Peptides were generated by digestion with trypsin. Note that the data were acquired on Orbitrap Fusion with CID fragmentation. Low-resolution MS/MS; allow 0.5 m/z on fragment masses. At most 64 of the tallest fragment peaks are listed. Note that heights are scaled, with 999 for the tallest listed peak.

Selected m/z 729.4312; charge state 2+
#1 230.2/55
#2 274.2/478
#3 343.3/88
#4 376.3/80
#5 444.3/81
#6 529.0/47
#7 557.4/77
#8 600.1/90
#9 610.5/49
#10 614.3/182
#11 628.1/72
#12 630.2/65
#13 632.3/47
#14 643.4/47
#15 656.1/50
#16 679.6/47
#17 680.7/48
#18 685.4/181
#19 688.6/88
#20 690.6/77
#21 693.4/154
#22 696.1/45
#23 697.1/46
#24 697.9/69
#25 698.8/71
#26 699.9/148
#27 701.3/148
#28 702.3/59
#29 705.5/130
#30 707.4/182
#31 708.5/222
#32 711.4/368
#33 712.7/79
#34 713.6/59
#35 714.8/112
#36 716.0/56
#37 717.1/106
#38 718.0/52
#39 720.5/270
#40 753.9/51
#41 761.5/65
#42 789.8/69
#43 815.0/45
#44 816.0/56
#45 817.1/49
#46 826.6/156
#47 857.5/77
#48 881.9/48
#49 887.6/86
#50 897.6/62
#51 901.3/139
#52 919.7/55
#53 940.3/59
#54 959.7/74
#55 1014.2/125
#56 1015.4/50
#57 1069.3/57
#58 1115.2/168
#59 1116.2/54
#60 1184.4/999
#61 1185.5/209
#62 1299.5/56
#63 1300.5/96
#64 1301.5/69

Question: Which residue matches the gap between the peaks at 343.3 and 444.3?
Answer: The step is 101.0; threonine (T) has residue mass 101.0 and matches it.

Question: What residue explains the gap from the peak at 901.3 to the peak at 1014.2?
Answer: The gap is 112.9, which matches leucine or isoleucine (L/I), residue mass 113.1.

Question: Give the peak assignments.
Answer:
mz,ion
274.2,y2 +VR
632.3,y5 +NED
901.3,y8 +GLV
1014.2,y9 +L
343.3,b1 +[TMT6plex]-L
444.3,b2 +T
557.4,b3 +L
614.3,b4 +G
826.6,b6 +LV
1184.4,b9 +NED
720.5,prec-18^2
1015.4,y9 13C
1185.5,b9 13C

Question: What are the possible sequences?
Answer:
* [TMT6plex]-LTLGLVNEDVR [99%]

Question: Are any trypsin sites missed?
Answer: Missed sites: 0.

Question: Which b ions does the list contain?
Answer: b1, b2, b3, b4, b6 and b9.